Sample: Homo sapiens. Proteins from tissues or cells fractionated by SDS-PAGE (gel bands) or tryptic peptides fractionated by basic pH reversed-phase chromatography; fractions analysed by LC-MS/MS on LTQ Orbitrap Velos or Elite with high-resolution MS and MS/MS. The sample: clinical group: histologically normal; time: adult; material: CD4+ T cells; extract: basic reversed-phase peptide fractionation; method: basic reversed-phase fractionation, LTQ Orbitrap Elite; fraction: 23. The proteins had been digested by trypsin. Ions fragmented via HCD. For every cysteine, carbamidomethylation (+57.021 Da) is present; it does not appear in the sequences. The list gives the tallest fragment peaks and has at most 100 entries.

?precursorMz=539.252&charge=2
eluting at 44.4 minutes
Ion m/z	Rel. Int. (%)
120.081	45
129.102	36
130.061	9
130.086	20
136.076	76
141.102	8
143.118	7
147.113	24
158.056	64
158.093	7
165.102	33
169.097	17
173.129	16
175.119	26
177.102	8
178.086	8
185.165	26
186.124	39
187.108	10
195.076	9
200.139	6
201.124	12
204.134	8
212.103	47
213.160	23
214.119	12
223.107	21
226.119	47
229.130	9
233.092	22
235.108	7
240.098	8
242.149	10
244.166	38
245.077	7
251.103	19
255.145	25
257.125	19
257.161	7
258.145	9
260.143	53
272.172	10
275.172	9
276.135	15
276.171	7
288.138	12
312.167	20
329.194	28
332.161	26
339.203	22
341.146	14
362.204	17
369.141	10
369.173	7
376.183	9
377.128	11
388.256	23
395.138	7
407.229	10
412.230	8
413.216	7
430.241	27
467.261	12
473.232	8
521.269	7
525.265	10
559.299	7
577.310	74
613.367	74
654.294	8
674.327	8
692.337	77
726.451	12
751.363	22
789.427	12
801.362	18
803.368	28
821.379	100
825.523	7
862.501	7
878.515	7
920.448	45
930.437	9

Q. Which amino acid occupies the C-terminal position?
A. Arginine (R)

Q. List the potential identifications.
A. [Carbamyl]-NVEDFTGPR
Reliability: very high

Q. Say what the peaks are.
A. y7+ = 821.379, y6+ = 692.337, y5+ = 577.310, b1+ = 158.056, y8+ = 920.448, F immonium = 120.081, y3+ = 329.194, y7-H2O+ = 803.368, y4+ = 430.241, y1+ = 175.119, y2-NH3+ = 255.145, y3-NH3+ = 312.167, b2+ = 257.125, y2+ = 272.172, b3-NH3+ = 369.141, a2+ = 229.130, a1+ = 130.061, y6-H2O+ = 674.327, b2-NH3+ = 240.098, y4-H2O+ = 412.230, y1-NH3+ = 158.093, y4-NH3+ = 413.216, y5-H2O+ = 559.299